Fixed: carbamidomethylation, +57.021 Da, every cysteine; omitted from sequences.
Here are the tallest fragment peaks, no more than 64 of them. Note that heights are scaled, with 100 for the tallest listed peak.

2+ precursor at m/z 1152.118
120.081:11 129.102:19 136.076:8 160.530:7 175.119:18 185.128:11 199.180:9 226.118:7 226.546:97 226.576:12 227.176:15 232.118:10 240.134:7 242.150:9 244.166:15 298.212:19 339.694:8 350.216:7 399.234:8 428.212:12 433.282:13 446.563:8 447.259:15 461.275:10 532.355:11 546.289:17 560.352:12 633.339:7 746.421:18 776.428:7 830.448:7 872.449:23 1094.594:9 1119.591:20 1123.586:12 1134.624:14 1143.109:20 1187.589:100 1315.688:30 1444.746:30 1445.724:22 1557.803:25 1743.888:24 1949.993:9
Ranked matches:
* LLAYVWLEKPSQITDEEIR	99%
Mods: none
Calculated monoisotopic mass: 2302.2209 Da
Explained intensity: 51%
Protein match: Micrococcal nuclease-like nuclease (Ferpe_1689, H9UE04)
Position in protein: 110-128
Organism: Fervidobacterium pennivorans
Observed mass: 2302.221 Da
Order not shown by the fragments: L7-E8, P10-D15, E16-I18
What each peak is:
Imm-Y 136.076
y1 175.119
internal-LA 185.128
a2 199.180
b2 227.176
internal-QI 242.150
b3 298.212
y3-H2O 399.234
a4 433.282
internal-LAYV 447.259
b4 461.275
y4 546.289
b6 746.421
y14^2+ 872.449
p-H2O^2+ 1143.109
y10 1187.589
y11 1315.688
y13 1557.803
y14 1743.888

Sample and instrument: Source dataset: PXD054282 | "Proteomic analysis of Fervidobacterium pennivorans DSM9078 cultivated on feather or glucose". Source species: Fervidobacterium pennivorans DSM 9078. The sample: strain: DSM 9078; genome: CP003260. Proteins were cut into peptides with trypsin. Analysis was carried out on Orbitrap Exploris 480.